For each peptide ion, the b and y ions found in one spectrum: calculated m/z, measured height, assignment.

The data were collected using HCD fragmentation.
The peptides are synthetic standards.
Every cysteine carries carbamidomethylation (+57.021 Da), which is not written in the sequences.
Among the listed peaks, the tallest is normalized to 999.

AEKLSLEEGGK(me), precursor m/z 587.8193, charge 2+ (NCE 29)
[
161.128|10 y1
201.087|110 b2
218.150|20 y2
275.171|110 y3
329.182|110 b3
404.214|90 y4
442.266|280 b4
487.779|799 y9 2+
529.298|50 b5
533.257|130 y5
552.301|120 y10 2+
646.341|160 y6
733.373|999 y7
771.425|20 b7
846.457|829 y8
974.552|190 y9
]

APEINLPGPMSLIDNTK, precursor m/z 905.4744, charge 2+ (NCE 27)
[
169.097|30 b2
248.160|10 y2
298.140|120 b3
362.203|30 y3
411.224|70 b4
477.230|50 y4
525.267|140 b5
586.803|30 y11 2+
590.314|30 y5
638.351|300 b6
643.345|20 y12 2+
703.398|10 y6
735.404|10 b7
790.430|20 y7
792.425|10 b8
869.956|30 y16 2+
1018.524|40 y9
1075.545|60 y10
1172.598|999 y11
1285.682|90 y12
1333.718|10 b13
1399.725|110 y13
1512.809|30 y14
1641.852|20 y15
]

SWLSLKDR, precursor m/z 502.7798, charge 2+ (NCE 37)
[
175.119|340 y1
266.166|10 y4 2+
274.119|729 b2
290.146|60 y2
309.682|70 y5 2+
358.211|20 b6 2+
366.224|80 y6 2+
387.203|30 b3
418.241|140 y3
459.264|20 y7 2+
474.235|10 b4
531.325|180 y4
618.357|959 y5
715.414|20 b6
731.441|999 y6
917.520|10 y7
]

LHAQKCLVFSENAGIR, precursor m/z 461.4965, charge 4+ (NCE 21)
[
175.119|165 y1
208.634|66 y4 2+
251.150|121 b2
265.656|99 y5 2+
288.203|209 y2
322.187|33 b3
345.224|999 y3
416.262|461 y4
426.231|132 b7 2+
438.561|22 b11 3+
450.246|77 b4
475.766|483 b8 2+
476.575|22 b12 3+
500.254|66 b13 3+
530.305|395 y5
549.300|428 b9 2+
592.816|296 b10 2+
657.337|406 b11 2+
659.347|22 y6
714.359|439 b12 2+
738.372|11 b6
746.379|11 y7
851.456|11 b7
950.524|44 b8
1097.592|22 b9
]

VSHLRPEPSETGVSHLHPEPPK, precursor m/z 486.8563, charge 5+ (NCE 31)
[
147.113|210 y1
171.113|40 y3 2+
187.108|130 b2
244.166|599 y2
284.160|360 y5 2+
297.180|20 b5 2+
318.843|30 y8 3+
341.218|999 y3
347.854|60 y9 3+
352.690|20 y6 2+
380.877|20 y10 3+
399.884|70 y11 3+
410.227|100 b7 2+
411.879|50 b11 3+
433.567|30 y12 3+
437.251|40 b4
458.754|60 b8 2+
470.261|70 y4
476.581|20 y13 3+
477.761|120 y8 2+
492.920|20 b14 3+
502.270|220 b9 2+
521.277|420 y9 2+
537.942|20 y15 3+
538.606|30 b15 3+
566.791|210 b10 2+
567.314|340 y5
570.812|70 y10 2+
576.301|40 b16 3+
593.352|90 b5
599.322|200 y11 2+
613.307|30 y17 3+
617.315|140 b11 2+
621.987|40 b17 3+
645.826|200 b12 2+
649.846|90 y12 2+
665.341|30 y18 3+
695.360|40 b13 2+
697.352|60 b19 3+
703.036|30 y19 3+
704.373|110 y6
714.367|40 y13 2+
738.876|30 b14 2+
757.884|30 y14 2+
806.410|20 y15 2+
807.405|50 b15 2+
817.457|60 y7
819.447|90 b7
863.947|20 b16 2+
1003.532|30 b9
1132.575|20 b10
1290.644|30 b12
]

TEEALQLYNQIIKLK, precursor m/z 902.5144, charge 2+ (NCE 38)
[
147.113|140 y1
231.098|999 b2
260.197|240 y2
360.140|719 b3
388.292|330 y3
431.177|480 b4
501.376|250 y4
544.261|110 b5
614.460|80 y5
672.320|50 b6
742.519|40 y6
785.404|40 b7
1019.625|210 y8
1132.709|160 y9
1190.569|10 b10
1260.767|110 y10
1373.851|50 y11
1444.889|20 y12
]

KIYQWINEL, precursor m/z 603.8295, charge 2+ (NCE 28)
[
132.102|529 y1
242.186|140 b2
261.145|140 y2
360.197|130 b5 2+
375.187|360 y3
405.250|230 b3
416.739|50 b6 2+
473.761|70 b7 2+
488.271|90 y4
533.308|320 b4
538.282|280 b8 2+
674.351|110 y5
719.388|989 b5
832.472|999 b6
946.515|759 b7
1075.557|519 b8
]

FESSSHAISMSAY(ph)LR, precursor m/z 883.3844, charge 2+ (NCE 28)
[
175.119|110 y1
364.150|430 b3
546.251|460 y9 2+
614.781|330 y10 2+
675.273|140 b6
689.302|320 y5
701.813|160 y12 2+
745.329|529 y13 2+
746.310|659 b7
820.342|180 y6
859.394|490 b8
907.374|999 y7
1020.458|789 y8
1091.495|979 y9
1228.554|310 y10
]

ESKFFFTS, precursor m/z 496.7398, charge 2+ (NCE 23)
[
106.050|648 y1
207.098|999 y2
217.082|32 b2
345.177|11 b3
354.166|128 y3
393.695|42 b6 2+
444.219|159 b7 2+
492.245|64 b4
501.234|32 y4
639.314|106 b5
776.398|106 y6
786.382|351 b6
863.430|42 y7
887.430|159 b7
]

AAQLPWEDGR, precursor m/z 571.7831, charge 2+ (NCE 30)
[
143.081|70 b2
175.119|20 y1
232.140|70 y2
271.140|380 b3
347.167|20 y3
380.175|140 y6 2+
384.224|60 b4
436.717|20 y7 2+
476.210|20 y4
662.289|50 y5
759.342|999 y6
872.426|160 y7
1000.485|30 y8
]